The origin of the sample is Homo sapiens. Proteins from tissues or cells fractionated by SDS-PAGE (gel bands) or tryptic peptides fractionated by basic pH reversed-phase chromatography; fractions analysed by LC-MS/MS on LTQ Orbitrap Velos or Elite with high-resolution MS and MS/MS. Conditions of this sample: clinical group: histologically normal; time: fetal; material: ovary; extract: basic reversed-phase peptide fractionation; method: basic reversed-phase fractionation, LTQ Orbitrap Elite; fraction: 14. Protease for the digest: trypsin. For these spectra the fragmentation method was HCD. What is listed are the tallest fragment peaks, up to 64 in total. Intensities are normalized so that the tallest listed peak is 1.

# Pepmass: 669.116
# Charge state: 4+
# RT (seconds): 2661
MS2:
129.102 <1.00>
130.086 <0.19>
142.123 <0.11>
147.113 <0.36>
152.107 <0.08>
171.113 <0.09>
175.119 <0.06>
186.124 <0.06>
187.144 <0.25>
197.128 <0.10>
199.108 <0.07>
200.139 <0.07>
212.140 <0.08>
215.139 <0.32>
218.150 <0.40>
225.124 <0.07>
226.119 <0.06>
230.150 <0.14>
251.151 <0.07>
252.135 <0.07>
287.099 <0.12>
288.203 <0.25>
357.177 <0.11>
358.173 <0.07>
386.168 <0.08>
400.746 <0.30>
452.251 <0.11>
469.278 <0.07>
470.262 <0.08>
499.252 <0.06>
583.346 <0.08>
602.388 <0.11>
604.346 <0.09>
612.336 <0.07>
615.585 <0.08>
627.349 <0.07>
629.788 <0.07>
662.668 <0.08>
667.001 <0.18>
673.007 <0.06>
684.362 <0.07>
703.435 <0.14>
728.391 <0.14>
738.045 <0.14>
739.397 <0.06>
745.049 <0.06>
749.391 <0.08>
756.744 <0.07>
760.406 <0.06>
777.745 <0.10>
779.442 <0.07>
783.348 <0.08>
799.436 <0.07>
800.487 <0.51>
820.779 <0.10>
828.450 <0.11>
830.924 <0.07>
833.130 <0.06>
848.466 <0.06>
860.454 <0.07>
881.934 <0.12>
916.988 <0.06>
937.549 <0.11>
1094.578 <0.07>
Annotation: 129.102 y1-H2O+ | 800.487 y8+ | 218.150 y2+ | 147.113 y1+ | 215.139 b2+ | 400.746 y8++ | 187.144 a2+ | 130.086 y1-NH3+ | 230.150 int TK | 728.391 b7+ | 703.435 y7+ | 287.099 int DGN | 602.388 y6+ | 828.450 y15-CH4SO++ | 937.549 y9+ | 357.177 int PTAS | 197.128 b2-H2O+ | 777.745 y21+++ | 171.113 int PT-CO | 470.262 int PTASL | 583.346 int PTASLI | 212.140 int TK-H2O | 386.168 int DGNV | 615.585 y22++++ | 684.362 b12++ | 200.139 y2-H2O+ | 860.454 y15++ | 469.278 y9++ | 199.108 int PT | 251.151 int LH | 916.988 y16++ | 499.252 b13+++ | 739.397 y20+++
Matches:
1. LTKDGNVLLHEM[Oxidation]QIQHPTASLIAK, 99%
Formula: C117H197N33O36S
Calculated mass: 2672.4320 Da
Bond coverage: 14 of 23
Observed mass: 2672.435 Da